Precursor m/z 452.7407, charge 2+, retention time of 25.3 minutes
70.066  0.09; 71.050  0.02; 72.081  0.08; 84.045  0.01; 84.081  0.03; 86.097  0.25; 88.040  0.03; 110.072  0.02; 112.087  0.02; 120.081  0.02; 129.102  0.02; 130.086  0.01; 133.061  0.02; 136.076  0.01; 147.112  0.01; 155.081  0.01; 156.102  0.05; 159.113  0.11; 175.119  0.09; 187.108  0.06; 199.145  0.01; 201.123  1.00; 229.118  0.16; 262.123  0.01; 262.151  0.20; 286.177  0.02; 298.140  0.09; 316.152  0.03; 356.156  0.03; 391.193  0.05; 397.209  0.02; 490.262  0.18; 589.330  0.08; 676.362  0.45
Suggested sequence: DISVVESR
Confidence in the match: near certain, 99%
Mods: none | Molecular formula: C37H65N11O15 | Calculated monoisotopic mass: 903.4662 Da | Mass error: +0.8 ppm | Matched intensity: 90% | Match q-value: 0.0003 | Protein: EMILIN-2 (EMILIN2, A0A8C0RW19) | Protein's organism: Canis lupus | Neutral mass: 903.467 Da | Residues whose order the peaks leave open: D1-I2
Fragment assignments:
  175.119 y1
  262.151 y2
  391.193 y3
  490.262 y4
  589.330 y5
  676.362 y6
  229.118 b2
  316.152 b3
  298.140 b3-H2O
  397.209 b4-H2O
  88.040 a1
  201.123 a2
  159.113 internal SV-CO
  187.108 internal SV
  199.145 internal VV
  286.177 internal SVV
  72.081 immonium V
  84.045 immonium E-H2O
  86.097 immonium L/I
  112.087 immonium R-NH3

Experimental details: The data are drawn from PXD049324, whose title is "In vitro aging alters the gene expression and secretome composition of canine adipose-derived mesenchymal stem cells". Derived from Canis lupus familiaris. The sample: strain: adipose-derived mesenchymal stem cells; material: secretome (conditioned culture medium); health: healthy donor; medium: serum-free DMEM low glucose, 48 h; extract: TCA/deoxycholate protein precipitation, trypsin digest. Digestion: trypsin. What were the spectra measured on? Q Exactive Plus.